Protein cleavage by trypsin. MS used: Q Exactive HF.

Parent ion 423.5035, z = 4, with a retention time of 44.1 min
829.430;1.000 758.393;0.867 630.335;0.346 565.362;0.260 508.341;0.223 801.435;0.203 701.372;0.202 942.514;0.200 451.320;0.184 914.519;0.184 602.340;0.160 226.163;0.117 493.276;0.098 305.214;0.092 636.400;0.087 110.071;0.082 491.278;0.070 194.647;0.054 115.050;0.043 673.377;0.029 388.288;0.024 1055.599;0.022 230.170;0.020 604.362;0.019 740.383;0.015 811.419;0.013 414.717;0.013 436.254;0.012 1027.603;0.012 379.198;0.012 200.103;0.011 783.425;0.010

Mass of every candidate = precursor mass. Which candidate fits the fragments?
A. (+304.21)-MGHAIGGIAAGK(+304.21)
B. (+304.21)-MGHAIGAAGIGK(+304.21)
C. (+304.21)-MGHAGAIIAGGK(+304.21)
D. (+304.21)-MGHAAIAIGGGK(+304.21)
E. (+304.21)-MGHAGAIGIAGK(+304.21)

Pick C, (+304.21)-MGHAGAIIAGGK(+304.21).

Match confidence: 0.99
Annotated peaks:
  829.430 b6
  758.393 b5
  630.335 b3
  565.362 y3
  508.341 y2
  801.435 a6
  701.372 b4
  942.514 b7
  451.320 y1
  914.519 a7
  602.340 a3
  226.163 y1^2
  493.276 b2
  305.214 whole tag
  636.400 y4
  110.071 immonium H
  115.050 int. GG
  673.377 a4
  1055.599 b8
  740.383 b5-H2O
  811.419 b6-H2O
  436.254 b1
  1027.603 a8
  200.103 int. AGA